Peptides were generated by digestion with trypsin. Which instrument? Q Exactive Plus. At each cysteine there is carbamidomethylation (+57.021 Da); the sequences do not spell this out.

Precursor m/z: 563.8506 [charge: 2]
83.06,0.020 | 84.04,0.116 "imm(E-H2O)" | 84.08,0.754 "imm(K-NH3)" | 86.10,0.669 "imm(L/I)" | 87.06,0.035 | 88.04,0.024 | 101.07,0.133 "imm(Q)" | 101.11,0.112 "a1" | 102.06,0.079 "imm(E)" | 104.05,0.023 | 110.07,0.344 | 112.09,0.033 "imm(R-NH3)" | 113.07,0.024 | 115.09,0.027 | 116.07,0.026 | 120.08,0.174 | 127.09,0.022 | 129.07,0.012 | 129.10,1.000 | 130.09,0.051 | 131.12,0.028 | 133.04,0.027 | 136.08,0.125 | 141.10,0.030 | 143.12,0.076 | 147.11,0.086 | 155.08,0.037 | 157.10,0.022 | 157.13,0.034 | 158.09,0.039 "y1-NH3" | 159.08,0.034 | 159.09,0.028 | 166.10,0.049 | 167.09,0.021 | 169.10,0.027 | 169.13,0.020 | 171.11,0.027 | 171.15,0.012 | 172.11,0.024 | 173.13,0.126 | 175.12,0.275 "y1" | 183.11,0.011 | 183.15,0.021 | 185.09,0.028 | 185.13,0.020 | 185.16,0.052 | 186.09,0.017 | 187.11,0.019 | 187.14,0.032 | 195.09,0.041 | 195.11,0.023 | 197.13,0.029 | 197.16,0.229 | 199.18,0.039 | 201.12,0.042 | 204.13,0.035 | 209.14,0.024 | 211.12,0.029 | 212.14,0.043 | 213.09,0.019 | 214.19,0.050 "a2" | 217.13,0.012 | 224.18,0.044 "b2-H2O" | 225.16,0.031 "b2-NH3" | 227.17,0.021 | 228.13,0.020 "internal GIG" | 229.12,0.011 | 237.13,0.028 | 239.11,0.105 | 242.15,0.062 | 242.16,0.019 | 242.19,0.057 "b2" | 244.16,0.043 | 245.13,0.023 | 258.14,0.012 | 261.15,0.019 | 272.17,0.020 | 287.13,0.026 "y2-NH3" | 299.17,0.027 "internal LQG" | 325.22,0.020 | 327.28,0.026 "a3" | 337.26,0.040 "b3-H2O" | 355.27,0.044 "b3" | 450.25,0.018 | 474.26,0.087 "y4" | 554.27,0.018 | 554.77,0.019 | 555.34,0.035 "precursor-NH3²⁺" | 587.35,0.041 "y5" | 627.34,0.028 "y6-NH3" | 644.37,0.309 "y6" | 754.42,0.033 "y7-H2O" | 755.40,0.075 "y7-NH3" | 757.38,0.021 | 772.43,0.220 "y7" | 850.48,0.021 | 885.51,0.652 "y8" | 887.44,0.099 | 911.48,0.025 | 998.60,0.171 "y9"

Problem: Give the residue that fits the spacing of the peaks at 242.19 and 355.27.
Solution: The gap equals 113.08 and corresponds to leucine or isoleucine (L/I), which has a residue mass of 113.08.

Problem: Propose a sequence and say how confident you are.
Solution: KILQGIGIER
Reliability: confident, 99%
Lower-ranked matches: none

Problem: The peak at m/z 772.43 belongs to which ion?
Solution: That peak, m/z 772.43, is y7: the last 7 residues (QGIGIER), charge 1+.